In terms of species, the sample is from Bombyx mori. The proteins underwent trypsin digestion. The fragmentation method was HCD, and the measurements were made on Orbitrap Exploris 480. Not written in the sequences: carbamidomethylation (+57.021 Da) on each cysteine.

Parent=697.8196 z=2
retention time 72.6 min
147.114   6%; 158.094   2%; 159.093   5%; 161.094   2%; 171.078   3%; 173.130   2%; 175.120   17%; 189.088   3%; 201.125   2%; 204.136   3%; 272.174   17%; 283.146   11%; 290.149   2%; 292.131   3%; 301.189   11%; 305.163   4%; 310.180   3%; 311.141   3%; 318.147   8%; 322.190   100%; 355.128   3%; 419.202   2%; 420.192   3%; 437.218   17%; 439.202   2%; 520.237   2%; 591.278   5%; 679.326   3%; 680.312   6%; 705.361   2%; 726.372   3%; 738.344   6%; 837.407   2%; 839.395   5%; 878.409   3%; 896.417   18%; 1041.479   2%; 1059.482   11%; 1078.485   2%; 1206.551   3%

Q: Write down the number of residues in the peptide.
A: Its length is 12 residues.

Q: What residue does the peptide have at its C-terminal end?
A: R, arginine.

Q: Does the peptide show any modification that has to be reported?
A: No, none.

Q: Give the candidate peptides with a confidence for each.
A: STFYGTFATEDR
Conf.: confident, 99%

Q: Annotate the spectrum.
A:
175.120 y1
290.149 y2
520.237 y4
591.278 y5
738.344 y6
839.395 y7
896.417 y8
1059.482 y9
1206.551 y10
189.088 b2
158.094 y1-NH3
878.409 y8-H2O
1041.479 y9-H2O
171.078 b2-H2O
318.147 b3-H2O
161.094 a2